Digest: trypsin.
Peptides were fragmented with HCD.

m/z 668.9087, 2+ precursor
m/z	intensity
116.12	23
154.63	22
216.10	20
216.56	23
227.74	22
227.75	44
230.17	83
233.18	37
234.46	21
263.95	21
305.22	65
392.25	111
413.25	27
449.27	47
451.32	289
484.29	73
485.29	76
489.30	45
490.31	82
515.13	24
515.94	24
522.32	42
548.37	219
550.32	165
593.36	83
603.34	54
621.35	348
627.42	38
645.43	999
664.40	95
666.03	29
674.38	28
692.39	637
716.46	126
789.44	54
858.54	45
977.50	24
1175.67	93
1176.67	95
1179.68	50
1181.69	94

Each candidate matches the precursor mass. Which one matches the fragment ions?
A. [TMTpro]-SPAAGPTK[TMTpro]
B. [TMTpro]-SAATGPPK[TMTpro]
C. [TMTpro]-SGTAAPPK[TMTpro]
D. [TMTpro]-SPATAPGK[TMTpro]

(C)
Matches among the b and y ions: 3 for A, 6 for B, 10 for C and 3 for D.

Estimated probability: 0.99
Peak assignments:
305.22: cleaved tag
392.25: b1
449.27: b2
451.32: y1
522.32: a3
548.37: y2
550.32: b3
593.36: a4
603.34: b4-H2O
621.35: b4
627.42: y3-H2O
645.43: y3
664.40: a5
674.38: b5-H2O
692.39: b5
716.46: y4
789.44: b6